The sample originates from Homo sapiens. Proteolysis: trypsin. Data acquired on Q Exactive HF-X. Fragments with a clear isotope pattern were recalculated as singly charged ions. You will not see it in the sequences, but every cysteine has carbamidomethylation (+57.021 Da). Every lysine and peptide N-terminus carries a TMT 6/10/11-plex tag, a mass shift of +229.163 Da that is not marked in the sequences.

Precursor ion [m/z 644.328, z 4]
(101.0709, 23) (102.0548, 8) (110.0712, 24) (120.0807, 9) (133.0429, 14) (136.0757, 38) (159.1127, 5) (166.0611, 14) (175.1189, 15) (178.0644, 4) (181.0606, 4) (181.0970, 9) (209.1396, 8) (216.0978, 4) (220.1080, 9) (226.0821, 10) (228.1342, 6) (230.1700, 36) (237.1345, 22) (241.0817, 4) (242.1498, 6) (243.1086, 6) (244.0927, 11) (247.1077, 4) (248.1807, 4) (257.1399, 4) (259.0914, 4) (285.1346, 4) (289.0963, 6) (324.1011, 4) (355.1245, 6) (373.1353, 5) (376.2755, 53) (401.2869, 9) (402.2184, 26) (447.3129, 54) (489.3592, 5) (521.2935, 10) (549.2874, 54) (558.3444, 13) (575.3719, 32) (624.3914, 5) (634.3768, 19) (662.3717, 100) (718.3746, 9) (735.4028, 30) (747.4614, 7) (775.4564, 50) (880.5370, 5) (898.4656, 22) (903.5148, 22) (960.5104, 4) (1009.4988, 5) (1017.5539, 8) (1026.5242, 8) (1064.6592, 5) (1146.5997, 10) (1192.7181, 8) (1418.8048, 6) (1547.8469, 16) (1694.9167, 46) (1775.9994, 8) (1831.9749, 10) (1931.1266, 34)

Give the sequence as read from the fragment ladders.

The uncharged mass of the precursor at m/z 644.328 (4+) is 2573.283 Da.

y ions in order from the C-terminus, measured from water plus a proton (19.018):
y1 376.2755: +357.2577 = K(+229.16)
y2 447.3129: +71.0374 = A
y3 575.3719: +128.0590 = Q
y4 735.4028: +160.0309 = C(+57.02)
y5 898.4656: +163.0628 = Y
y6 1026.5242: +128.0586 = Q
From the last y ion up to MH+: 1547.77 = residues left unassigned

b fragments, read from the N-terminus, starting with one proton (1.007):
b2 402.2184: +401.2111 = tentatively D + G, after taking off the terminal +229.16, order unknown
b3 549.2874: +147.0690 = F
b4 662.3717: +113.0843 = L/I
b5 775.4564: +113.0847 = L/I
b6 903.5148: +128.0584 = Q
b7 1017.5539: +114.0391 = N
b8 1146.5997: +129.0458 = E

Between the cleavages of b 1146.5997 and y 1026.5242, by the precursor mass: 402.17 = residues left unassigned

These steps get as far as [401.2111 Da]FLLQNE[402.17 Da]QYCQAK, leaving the gaps open. L = Leu or Ile.

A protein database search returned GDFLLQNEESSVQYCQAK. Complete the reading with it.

- [TMT6plex]-GD: calculated 401.211, observed 401.2111
- ESSV: calculated 402.175, observed 402.17
Whole peptide: calculated 2573.284 Da, measured 2573.283.

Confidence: 0.99
Annotated peaks:
101.07: Imm-Q
102.05: Imm-E
120.08: Imm-F
133.04: Imm-C(cam)
136.08: Imm-Y
216.10: int(NE-CO)
226.08: int(NE-H2O)
228.13: int(VQ)
230.17: intact tag
241.08: int(EE-H2O)
242.15: int(LQ)
243.11: int(QN)
244.09: int(NE)
259.09: int(EE)
289.10: int(CQ)
324.10: int(YC)
355.12: int(NEE-H2O)
373.14: int(NEE)
376.28: y_1
402.22: b_2
447.31: y_2
521.29: a_3
549.29: b_3
558.34: y_3-NH3
575.37: y_3
634.38: a_4
662.37: b_4
718.37: y_4-NH3
735.40: y_4
747.46: a_5
775.46: b_5
898.47: y_5
903.51: b_6
1009.50: y_6-NH3
1017.55: b_7
1026.52: y_6
1146.60: b_8